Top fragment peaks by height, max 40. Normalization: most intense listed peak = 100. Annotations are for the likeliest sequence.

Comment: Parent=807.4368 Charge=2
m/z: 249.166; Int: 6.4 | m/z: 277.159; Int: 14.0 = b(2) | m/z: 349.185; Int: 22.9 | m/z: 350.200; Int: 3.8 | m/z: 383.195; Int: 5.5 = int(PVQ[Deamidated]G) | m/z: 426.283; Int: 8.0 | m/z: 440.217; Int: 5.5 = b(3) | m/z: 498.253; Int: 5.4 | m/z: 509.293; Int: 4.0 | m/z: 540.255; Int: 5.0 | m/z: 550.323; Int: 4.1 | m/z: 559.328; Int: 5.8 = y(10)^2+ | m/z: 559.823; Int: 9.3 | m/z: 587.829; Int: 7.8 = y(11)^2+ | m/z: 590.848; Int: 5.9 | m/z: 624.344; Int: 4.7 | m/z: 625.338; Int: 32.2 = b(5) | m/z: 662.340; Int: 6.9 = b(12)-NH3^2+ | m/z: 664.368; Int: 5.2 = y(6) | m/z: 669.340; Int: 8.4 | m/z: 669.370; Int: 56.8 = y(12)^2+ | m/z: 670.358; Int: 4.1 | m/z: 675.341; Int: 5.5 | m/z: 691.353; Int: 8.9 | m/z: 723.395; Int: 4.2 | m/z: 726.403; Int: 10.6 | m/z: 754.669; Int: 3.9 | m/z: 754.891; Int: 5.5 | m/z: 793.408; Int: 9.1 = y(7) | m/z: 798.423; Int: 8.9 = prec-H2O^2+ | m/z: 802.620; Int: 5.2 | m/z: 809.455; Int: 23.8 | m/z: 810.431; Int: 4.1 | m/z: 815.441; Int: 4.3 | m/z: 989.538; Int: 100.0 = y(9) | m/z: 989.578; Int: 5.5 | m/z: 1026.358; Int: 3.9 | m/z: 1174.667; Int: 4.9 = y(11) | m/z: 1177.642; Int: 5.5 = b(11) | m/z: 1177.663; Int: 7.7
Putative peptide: YIYGKPVQ[Deamidated]GVAYVR (good)
Modifications: deamidation on Q8
Calculated monoisotopic mass: 1612.8613 Da
Precursor mass error: -1.4 ppm
Explained intensity: 59%
Backbone bonds with an ion: 7 of 13
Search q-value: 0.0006
Observed mass: 1612.859 Da

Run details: Species: Bos taurus. Conditions of this sample: material: feces; setting: rewilded free-ranging herd, forest and coastal foraging; extract: microbial cell protein, in-gel tryptic digest. Proteins were cut into peptides with trypsin. The data come from timsTOF Pro.